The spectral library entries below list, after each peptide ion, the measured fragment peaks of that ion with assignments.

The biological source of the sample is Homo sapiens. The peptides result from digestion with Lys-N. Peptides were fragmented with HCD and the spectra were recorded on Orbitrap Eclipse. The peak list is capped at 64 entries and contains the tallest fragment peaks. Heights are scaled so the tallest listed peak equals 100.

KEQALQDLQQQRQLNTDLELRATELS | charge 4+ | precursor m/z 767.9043
950.832; 100% b24+++ | 129.102; 62% | 988.848; 35% | 813.419; 31% b7 | 1019.518; 27% b17++ |
736.327; 22% | 945.154; 22% | 936.475; 21% | 941.830; 20% | 988.528; 19% b25+++ |
918.493; 19% y8 | 979.527; 18% | 219.134; 17% y2 | 1141.094; 17% | 1297.666; 16% y22-H2O++ |
229.020; 16% | 1197.632; 16% | 892.833; 16% | 1031.578; 15% y9 | 907.816; 15% b23+++ |
707.084; 15% | 789.441; 15% y7 | 571.319; 13% | 1027.816; 13% | 980.835; 13% y25+++ |
1260.511; 13% | 941.482; 12% | 899.466; 12% | 120.080; 12% | 887.825; 12% |
859.137; 11% | 926.479; 11% b8 | 947.487; 11% | 1076.384; 11% | 911.489; 11% b15++ |
676.361; 11% y6 | 936.792; 11% | 854.463; 11% b14++ | 878.156; 11% | 936.149; 10% |
990.513; 10% | 916.187; 10% | 887.153; 10% | 706.748; 10% | 763.665; 10% |
893.147; 10% | 1288.640; 10% | 797.919; 9% b13++ | 981.518; 9% | 902.990; 9% |
854.978; 9% | 136.076; 9% | 851.395; 9% | 240.136; 9% b2-H2O | 1290.189; 9% |
882.428; 9% | 1078.055; 9% | 864.446; 9% | 386.206; 9% b3 | 832.439; 9% |
763.897; 8% | 570.327; 8% b5 | 641.670; 8% b16+++ | 1361.692; 8% y12
Estimated probability: 99%

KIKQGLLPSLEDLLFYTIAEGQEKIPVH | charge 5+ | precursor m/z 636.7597
661.880; 100% b12++ | 120.081; 78% immonium F | 156.077; 71% y1 | 136.076; 60% immonium Y | 718.430; 52% b13++ |
554.293; 47% y10++ | 661.355; 45% y12++ | 129.102; 38% | 742.886; 36% y13++ | 610.831; 36% y11++ |
741.378; 33% | 352.201; 32% y3 | 781.531; 29% b7 | 774.976; 27% b14++ | 229.015; 27% |
741.578; 25% | 755.586; 23% | 732.587; 22% | 542.248; 21% PSLED internal | 664.350; 19% |
816.421; 18% y14++ | 187.144; 18% TI-CO internal | 229.047; 17% | 704.430; 17% | 756.396; 17% |
907.502; 17% y8 | 849.012; 16% | 593.351; 16% | 1107.583; 15% y10 | 734.390; 15% y13-NH3++ |
741.175; 15% | 755.789; 14% | 775.465; 14% | 664.150; 14% | 283.144; 14% FY-CO internal |
1036.532; 14% y9 | 772.189; 13% | 782.524; 13% | 767.193; 12% | 752.182; 11% |
540.358; 11% b10++ isotope | 790.010; 11% | 619.327; 11% | 653.383; 11% b12-NH3++ | 663.952; 11% |
668.449; 11% b6 | 454.253; 11% y8++ | 807.422; 11% y14-H2O++ | 703.960; 10% | 760.971; 10% |
737.776; 10% | 768.408; 10% | 848.495; 9% b15++ | 215.140; 9% TI internal | 669.333; 9% |
746.989; 9% | 255.145; 9% y2 | 539.856; 9% b10++ | 970.520; 9% | 790.404; 9% |
518.778; 9% y9++ | 741.772; 8% | 311.137; 8% FY internal | 715.370; 8%
Estimated probability: 99%

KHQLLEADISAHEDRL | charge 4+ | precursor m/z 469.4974
129.102; 100% | 827.395; 65% y7 | 563.775; 57% y10++ | 120.081; 55% | 669.326; 45% y5 |
296.701; 39% | 564.263; 38% | 229.036; 37% | 414.202; 36% y7++ | 240.158; 32% |
483.257; 32% | 740.370; 32% y6 | 528.260; 31% y9++ | 596.335; 30% | 507.306; 28% b4 |
446.250; 28% | 532.273; 28% y4 | 658.345; 28% | 136.076; 27% | 335.171; 27% y5++ |
583.944; 26% | 677.328; 26% | 231.645; 25% | 619.297; 25% y11-H2O++ | 465.974; 23% |
458.234; 22% | 558.790; 20% | 628.301; 20% y11++ | 370.687; 19% y6++ | 490.274; 18% b4-NH3 |
608.330; 18% | 558.295; 18% | 471.244; 17% | 335.668; 17% | 377.196; 16% b3-NH3 |
649.836; 15% | 201.124; 15% | 699.303; 15% | 394.220; 14% b3 | 173.091; 14% |
599.302; 14% | 288.201; 14% y2 | 549.773; 14% | 607.827; 13% | 316.113; 12% EAD internal |
357.658; 12% | 403.231; 12% y3 | 261.973; 12% | 567.344; 12% | 243.136; 12% |
647.347; 12% | 559.323; 11% | 436.236; 11% | 466.228; 11% | 809.412; 11% |
817.346; 10% | 282.180; 10% | 375.216; 10% b6++ | 540.332; 10% | 215.139; 10% |
577.103; 10% | 141.101; 10% | 392.200; 9% | 175.120; 9%
Estimated probability: 99%